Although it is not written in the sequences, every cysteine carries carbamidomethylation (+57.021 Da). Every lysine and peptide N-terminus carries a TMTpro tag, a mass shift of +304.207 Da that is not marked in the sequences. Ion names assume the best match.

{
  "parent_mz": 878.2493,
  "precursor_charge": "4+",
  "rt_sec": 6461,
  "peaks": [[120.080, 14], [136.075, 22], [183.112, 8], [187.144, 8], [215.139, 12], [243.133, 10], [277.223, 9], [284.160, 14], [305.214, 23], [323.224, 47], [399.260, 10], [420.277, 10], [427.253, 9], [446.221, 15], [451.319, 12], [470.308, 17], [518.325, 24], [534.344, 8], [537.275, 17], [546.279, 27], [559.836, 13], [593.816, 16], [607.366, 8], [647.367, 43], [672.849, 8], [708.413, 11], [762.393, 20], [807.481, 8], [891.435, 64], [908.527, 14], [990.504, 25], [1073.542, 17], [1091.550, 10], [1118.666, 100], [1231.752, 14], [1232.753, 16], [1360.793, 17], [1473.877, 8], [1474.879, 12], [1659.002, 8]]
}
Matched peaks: 470.31 -> y4 | 607.37 -> y5 +H | 708.41 -> y6 +T | 807.48 -> y7 +V | 908.53 -> y8 +T | 1118.67 -> y10 +PL | 559.84 -> y10^2 | 1231.75 -> y11 +I | 1360.79 -> y12 +E | 1473.88 -> y13 +L | 518.33 -> b3 +GGV | 647.37 -> b4 +E | 762.39 -> b5 +D | 891.44 -> b6 +E | 990.50 -> b7 +V | 1091.55 -> b8 +T | 1073.54 -> b8-H2O | 187.14 -> int. TL-CO | 215.14 -> int. TL | 243.13 -> int. LE | 399.26 -> int. ITIA | 427.25 -> int. ALLE | 136.08 -> Imm-Y | 305.21 -> cleaved tag | 1232.75 -> y11+i | 1474.88 -> y13+i
Putative peptide: GGVEDEVTLSAYITIALLEIPLTVTHPVVR, 99%
Chemical formula: C154[13C]7H266N36[15N]2O48; Cleavages seen: 15 of 29; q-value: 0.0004; Taxon: Homo sapiens

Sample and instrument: The sample originates from Homo sapiens. Cleavage enzyme: trypsin. Spectra from Orbitrap Exploris 480, fragmentation method HCD.